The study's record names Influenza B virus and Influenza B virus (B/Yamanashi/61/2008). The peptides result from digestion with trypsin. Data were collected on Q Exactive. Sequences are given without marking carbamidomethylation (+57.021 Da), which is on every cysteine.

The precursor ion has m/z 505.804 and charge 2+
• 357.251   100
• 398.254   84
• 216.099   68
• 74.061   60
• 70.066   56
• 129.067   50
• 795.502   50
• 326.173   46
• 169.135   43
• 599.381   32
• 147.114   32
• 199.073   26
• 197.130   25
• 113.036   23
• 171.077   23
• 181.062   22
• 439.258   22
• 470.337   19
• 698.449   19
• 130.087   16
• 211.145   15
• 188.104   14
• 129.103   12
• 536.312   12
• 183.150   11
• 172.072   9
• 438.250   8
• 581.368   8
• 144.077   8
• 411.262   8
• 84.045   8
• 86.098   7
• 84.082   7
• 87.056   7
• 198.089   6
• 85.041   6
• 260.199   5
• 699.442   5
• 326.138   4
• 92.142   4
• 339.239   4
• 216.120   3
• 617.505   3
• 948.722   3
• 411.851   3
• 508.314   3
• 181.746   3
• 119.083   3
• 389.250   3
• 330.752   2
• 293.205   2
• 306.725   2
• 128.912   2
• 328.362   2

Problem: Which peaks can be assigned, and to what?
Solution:
ion	m/z
Imm-P	70.07
a1	74.06
Imm-E-H2O	84.05
Imm-K-NH3	84.08
Imm-L/I	86.10
Imm-N	87.06
y1-H2O	129.10
y1-NH3	130.09
y1	147.11
internal-PV-CO	169.14
internal-IP-CO	183.15
a2	188.10
internal-PV	197.13
b2-H2O	198.09
b2-NH3	199.07
internal-IP	211.15
b2	216.10
y2	260.20
internal-PVE	326.17
y3-H2O	339.24
y3	357.25
y7-H2O++	389.25
y7++	398.25
internal-PVEI	439.26
y4	470.34
internal-PVEIP	536.31
y5-H2O	581.37
y5	599.38
y6	698.45
y7	795.50

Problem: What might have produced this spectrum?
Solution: TNPVEIPIK (firm)

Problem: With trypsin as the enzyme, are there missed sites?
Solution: None present.

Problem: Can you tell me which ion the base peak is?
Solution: The peak at m/z 357.251 is assigned to y3, which represents the last 3 residues (PIK), charge 1+.

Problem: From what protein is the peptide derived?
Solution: Nucleoprotein (NP, A0A8F6UCG2, Influenza B), residues 531 to 539.

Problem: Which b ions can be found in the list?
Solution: b2.